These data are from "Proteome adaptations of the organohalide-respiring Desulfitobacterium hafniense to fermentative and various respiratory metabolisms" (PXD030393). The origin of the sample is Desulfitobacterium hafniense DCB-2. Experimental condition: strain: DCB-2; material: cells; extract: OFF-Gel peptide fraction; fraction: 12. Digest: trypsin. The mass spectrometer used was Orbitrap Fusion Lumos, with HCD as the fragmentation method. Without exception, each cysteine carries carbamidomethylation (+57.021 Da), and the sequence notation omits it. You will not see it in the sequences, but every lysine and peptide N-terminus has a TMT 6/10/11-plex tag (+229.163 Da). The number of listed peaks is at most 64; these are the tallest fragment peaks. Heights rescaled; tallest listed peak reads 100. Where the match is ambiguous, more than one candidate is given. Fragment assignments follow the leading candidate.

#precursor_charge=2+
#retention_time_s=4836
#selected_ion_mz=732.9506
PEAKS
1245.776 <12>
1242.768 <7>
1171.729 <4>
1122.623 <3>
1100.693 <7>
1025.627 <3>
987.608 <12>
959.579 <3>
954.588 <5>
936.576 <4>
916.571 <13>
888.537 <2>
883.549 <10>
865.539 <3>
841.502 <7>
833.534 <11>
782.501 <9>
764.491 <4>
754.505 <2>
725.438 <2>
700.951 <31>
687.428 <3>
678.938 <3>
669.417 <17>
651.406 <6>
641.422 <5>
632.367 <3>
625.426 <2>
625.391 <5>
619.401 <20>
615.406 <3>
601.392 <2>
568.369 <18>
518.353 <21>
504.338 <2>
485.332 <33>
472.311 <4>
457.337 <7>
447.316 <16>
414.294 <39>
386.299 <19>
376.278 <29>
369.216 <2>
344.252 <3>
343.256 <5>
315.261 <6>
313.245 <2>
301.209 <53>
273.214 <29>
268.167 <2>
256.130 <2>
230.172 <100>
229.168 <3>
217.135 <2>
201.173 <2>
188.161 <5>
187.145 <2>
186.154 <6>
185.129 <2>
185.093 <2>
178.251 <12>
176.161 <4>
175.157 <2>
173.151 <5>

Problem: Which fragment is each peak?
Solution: y1 376.278, y2 447.316, y3 518.353, y4 619.401, y6 833.534, b1 301.209, b2 414.294, b3 485.332, b4 632.367, y4-H2O 601.392, y7-CH4SO 916.571, y8-CH4SO 987.608, y9-CH4SO 1100.693, b4-CH4SO 568.369, b5-CH4SO 669.417, b6-CH4SO 782.501, b7-CH4SO 883.549, b8-CH4SO 954.588, b9-CH4SO 1025.627, a1 273.214, a2 386.299, a3 457.337, precursor-CH4SO^2 700.951, internal LA 185.129, intact tag 230.172

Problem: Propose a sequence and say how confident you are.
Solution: ALAM(+15.99)TITAAK [99%]